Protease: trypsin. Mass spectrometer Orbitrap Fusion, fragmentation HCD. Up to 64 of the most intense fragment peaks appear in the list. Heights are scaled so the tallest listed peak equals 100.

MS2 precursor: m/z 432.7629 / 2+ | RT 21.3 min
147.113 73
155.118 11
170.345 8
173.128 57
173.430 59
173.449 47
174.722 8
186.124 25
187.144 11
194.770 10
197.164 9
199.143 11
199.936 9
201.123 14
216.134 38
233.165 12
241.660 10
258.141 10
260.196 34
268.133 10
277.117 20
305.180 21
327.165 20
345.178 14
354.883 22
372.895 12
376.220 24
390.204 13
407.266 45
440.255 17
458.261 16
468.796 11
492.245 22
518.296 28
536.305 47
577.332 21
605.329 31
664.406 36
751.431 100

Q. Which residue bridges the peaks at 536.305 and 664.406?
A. A difference of 128.101 is observed; it matches lysine (K), residue mass 128.095.

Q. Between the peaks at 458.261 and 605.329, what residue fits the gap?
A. With a residue mass of 147.068, phenylalanine (F) matches the gap of 147.068.

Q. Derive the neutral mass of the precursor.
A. Applying (m/z − 1.00728) × 2 yields 863.511 Da.

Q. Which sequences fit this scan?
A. LSKEFLK, 99%

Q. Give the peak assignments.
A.
y1 147.113
a2 173.128
b2 201.123
internal SK 216.134
y2 260.196
internal EF 277.117
internal SKE-H2O 327.165
internal SKE 345.178
y6++ 376.220
internal EFL 390.204
y3 407.266
b4-H2O 440.255
b4 458.261
internal SKEF 492.245
y4-H2O 518.296
y4 536.305
a5 577.332
b5 605.329
y5 664.406
y6 751.431

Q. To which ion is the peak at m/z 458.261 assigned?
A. m/z 458.261, ion b4, the first 4 residues (LSKE), charge 1+.

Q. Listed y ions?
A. y1, y2, y3, y4, y5 and y6.